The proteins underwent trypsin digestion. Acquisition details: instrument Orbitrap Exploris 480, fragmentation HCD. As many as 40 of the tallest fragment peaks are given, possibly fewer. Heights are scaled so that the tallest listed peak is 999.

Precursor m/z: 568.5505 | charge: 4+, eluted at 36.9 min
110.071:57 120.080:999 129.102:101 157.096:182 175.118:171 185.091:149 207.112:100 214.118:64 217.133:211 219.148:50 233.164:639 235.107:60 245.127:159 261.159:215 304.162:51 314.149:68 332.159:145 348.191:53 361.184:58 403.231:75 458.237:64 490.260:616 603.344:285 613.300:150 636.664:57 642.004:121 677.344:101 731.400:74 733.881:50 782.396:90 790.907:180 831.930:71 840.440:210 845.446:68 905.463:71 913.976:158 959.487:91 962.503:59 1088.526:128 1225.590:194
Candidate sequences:
1) LFSPFVNIKHENNQISVER [99%]
PTMs: none | Calculated mass: 2270.1808 Da | Mass error: -3.5 ppm | Bond coverage: 17 of 18 | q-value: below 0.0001 | Neutral mass: 2270.173 Da | Order not fixed by the main ion series: L1-F2
Fragment annotation: 120.080 [Imm-F], 233.164 [a2], 490.260 [y4], 603.344 [y5], 261.159 [b2], 217.133 [int. PF-CO], 840.440 [y14^2], 1225.590 [y10], 157.096 [int. SP-CO], 790.907 [y13^2], 175.118 [y1], 245.127 [int. PF], 913.976 [y15^2], 613.300 [y10^2], 185.091 [int. SP], 332.159 [int. FSP], 1088.526 [y9], 642.004 [y16^3], 677.344 [y11^2], 207.112 [int. FS-CO], 959.487 [y8], 782.396 [y13-NH3^2], 403.231 [y3], 731.400 [y6], 905.463 [y15-NH3^2], 831.930 [y14-NH3^2], 314.149 [int. FSP-H2O], 845.446 [y7], 214.118 [int. VN], 458.237 [int. PFVN], 235.107 [int. FS], 962.503 [y16^2], 361.184 [int. FVN], 110.071 [Imm-H], 348.191 [b3], 304.162 [y2], 733.881 [y12^2]